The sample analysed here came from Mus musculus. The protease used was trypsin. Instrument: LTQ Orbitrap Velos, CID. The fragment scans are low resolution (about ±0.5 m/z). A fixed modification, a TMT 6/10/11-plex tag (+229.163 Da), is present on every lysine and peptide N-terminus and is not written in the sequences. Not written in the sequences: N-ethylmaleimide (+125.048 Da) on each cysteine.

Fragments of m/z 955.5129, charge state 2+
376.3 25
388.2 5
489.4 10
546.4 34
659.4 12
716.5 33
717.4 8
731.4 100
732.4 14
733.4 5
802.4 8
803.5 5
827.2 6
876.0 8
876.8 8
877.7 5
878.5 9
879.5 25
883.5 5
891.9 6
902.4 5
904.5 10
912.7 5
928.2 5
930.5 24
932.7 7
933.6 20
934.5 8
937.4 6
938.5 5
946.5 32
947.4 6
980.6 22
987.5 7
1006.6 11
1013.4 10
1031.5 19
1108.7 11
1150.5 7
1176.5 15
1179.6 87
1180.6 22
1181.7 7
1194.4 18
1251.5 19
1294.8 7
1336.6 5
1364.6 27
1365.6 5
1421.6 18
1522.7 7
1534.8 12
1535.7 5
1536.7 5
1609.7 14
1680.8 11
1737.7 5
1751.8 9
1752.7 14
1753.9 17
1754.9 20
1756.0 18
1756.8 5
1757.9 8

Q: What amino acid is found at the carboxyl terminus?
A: Lysine, K.

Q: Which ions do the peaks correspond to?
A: 376.3: y1 | 388.2: b2 | 489.4: y2 | 546.4: y3 | 659.4: y4 | 716.5: y5 | 717.4: y5+i | 731.4: b4 | 732.4: b4+i | 802.4: b5 | 803.5: b5+i | 879.5: y6 | 902.4: a6 | 930.5: b6 | 946.5: parent-H2O^2 | 980.6: y7 | 1013.4: b7-H2O | 1031.5: b7 | 1108.7: y8 | 1176.5: b8-H2O | 1179.6: y9 | 1180.6: y9+i | 1194.4: b8 | 1251.5: b9 | 1294.8: y10 | 1336.6: a10 | 1364.6: b10 | 1365.6: b10+i | 1421.6: b11 | 1522.7: y11 | 1534.8: b12 | 1535.7: b12+i | 1609.7: y12

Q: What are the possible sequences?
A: {"ASCDAQTYGIGLK": "99%"}

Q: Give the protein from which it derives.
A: Electron transfer flavoprotein-ubiquinone oxidoreductase, mitochondrial (Etfdh, Q921G7), residues 263 to 275.

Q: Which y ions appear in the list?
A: y1, y2, y3, y4, y5, y6, y7, y8, y9, y10, y11 and y12.

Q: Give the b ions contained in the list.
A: b2, b4, b5, b6, b7, b8, b9, b10, b11 and b12.